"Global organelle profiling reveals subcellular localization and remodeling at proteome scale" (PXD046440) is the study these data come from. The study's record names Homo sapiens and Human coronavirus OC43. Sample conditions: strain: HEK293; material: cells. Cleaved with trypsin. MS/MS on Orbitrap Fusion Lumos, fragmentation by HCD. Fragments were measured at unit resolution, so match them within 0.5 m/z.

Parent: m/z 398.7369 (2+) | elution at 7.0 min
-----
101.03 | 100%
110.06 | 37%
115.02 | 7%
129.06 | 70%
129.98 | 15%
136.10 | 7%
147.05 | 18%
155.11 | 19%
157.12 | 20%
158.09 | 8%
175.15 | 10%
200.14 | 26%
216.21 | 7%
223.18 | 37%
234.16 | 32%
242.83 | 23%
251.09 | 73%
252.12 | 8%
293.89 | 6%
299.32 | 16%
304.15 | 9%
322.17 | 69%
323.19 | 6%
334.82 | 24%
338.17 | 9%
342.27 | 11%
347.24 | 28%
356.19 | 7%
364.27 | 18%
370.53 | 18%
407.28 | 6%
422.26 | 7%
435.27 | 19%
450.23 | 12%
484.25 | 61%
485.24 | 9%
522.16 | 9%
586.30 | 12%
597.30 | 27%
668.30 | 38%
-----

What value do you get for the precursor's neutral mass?
The m/z less the proton mass (1.00728), all multiplied by 2, is 795.459 Da.

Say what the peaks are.
147.05 y1 +K, 234.16 y2 +S, 347.24 y3 +I, 484.25 y4 +H, 242.83 y4^2, 597.30 y5 +I, 299.32 y5^2, 668.30 y6 +A, 334.82 y6^2, 129.06 b2 +GA, 200.14 b3 +A, 450.23 b5 +IH, 216.21 y2-H2O, 101.03 a2, 422.26 a5, 110.06 immonium H, 485.24 y4 isotope

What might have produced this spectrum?
GAAIHISK [99%]

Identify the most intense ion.
The peak at m/z 101.03 is assigned to a2, which represents the first 2 residues (GA), charge 1+, minus CO.

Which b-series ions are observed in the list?
b2, b3 and b5.